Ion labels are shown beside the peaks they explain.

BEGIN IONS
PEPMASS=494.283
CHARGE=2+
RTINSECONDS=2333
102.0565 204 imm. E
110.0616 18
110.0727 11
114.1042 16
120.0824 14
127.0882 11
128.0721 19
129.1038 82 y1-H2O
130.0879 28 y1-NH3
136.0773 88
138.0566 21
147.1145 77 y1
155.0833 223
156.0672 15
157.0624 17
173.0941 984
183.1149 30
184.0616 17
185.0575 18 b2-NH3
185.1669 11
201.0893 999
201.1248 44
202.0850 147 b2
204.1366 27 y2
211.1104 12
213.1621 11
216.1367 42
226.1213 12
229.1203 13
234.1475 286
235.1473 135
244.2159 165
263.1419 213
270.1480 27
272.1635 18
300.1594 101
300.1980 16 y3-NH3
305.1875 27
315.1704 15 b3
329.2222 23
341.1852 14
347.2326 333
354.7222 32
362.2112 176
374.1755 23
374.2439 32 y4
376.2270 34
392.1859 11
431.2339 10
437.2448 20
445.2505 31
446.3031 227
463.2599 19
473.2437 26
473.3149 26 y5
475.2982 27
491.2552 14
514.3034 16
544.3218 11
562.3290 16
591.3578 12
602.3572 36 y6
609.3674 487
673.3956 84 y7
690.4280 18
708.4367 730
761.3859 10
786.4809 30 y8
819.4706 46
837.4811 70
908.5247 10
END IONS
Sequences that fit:
  SNIAEVGLGK	90%
Mods: none
Molecular formula: C42H74N12O15
Calculated mass: 986.5397 Da
Cleavages seen: 7 of 9
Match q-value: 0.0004
Precursor neutral mass: 986.551 Da
Order taken from the database: S1-N2, G7-L8

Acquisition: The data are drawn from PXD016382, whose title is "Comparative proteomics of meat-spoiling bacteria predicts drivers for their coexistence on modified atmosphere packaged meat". Recorded for this sample: material: bacterial cells; medium: meat simulation medium; time: exponential growth phase. Protein cleavage by trypsin. Fragmentation by HCD; spectra measured on Q Exactive HF-X.